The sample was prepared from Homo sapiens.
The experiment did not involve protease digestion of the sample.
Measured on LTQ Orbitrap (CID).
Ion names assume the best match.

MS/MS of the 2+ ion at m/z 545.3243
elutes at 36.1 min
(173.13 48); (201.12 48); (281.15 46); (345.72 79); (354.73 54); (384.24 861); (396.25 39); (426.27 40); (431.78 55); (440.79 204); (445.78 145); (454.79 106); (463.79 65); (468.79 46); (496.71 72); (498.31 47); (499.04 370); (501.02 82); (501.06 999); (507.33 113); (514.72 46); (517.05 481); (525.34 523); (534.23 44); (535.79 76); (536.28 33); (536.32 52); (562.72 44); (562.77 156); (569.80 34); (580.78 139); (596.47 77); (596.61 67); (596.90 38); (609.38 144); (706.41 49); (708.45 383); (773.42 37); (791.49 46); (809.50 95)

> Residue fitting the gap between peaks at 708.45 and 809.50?
A residue mass of 101.05, that of threonine (T), matches the observed gap of 101.05.

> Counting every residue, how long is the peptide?
9 residues long.

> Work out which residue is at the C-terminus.
Tyrosine (Y)

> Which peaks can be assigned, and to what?
ion	m/z
y2 +VY	281.15
y6	706.41
b3 +RVQ	384.24
b5 +PK	609.38
b6 +V	708.45
b6++	354.73
b7 +T	809.50
b8++ +V	454.79
b6-H2O++	345.72
b7-H2O	791.49
b7-H2O++	396.25
b8-H2O++	445.78
parent-H2O++	536.32
internal-PKVT	426.27
internal-PKVTV	525.34

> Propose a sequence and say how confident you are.
RVQPKVTVY 0.99

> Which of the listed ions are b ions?
b3, b5, b6, b7 and b8.

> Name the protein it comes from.
HLA class II histocompatibility antigen, DRB1 beta chain (HLA-DRB1, P01911), residues 123 to 131 (shared; other genes: 1).

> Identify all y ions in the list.
y2 and y6.